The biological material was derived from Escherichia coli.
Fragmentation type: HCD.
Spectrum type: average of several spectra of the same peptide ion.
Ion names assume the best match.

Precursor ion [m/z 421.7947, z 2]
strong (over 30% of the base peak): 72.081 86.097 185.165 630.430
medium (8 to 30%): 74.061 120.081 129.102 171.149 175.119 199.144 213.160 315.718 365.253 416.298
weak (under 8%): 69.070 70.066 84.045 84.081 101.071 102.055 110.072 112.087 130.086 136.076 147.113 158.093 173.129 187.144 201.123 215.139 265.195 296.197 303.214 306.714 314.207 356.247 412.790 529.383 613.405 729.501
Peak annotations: 175.119 -> y1; 303.214 -> y2; 416.298 -> y3; 529.383 -> y4; 265.195 -> y4 2+; 630.430 -> y5; 315.718 -> y5 2+; 729.501 -> y6; 365.253 -> y6 2+; 213.160 -> b2; 314.207 -> b3; 158.093 -> y1-NH3; 613.405 -> y5-NH3; 306.714 -> y5-H2O 2+; 356.247 -> y6-H2O 2+; 296.197 -> b3-H2O; 185.165 -> a2; 412.790 -> parent-H2O 2+; 173.129 -> int VT-CO; 187.144 -> int TL-CO; 201.123 -> int VT; 215.139 -> int TL; 72.081 -> Imm-V; 74.061 -> Imm-T; 84.081 -> Imm-K-NH3; 86.097 -> Imm-L/I; 112.087 -> Imm-R-NH3
Rank 1: IVTLLKR
P(correct): 0.99
Modified residues: none
Molecular formula: C39H75N11O9
Calculated mass: 841.5749 Da
From protein: Magnesium-transporting ATPase, P-type 1 (mgtA, P0ABB8)
Position in protein: 625-631
Protein's organism: Escherichia coli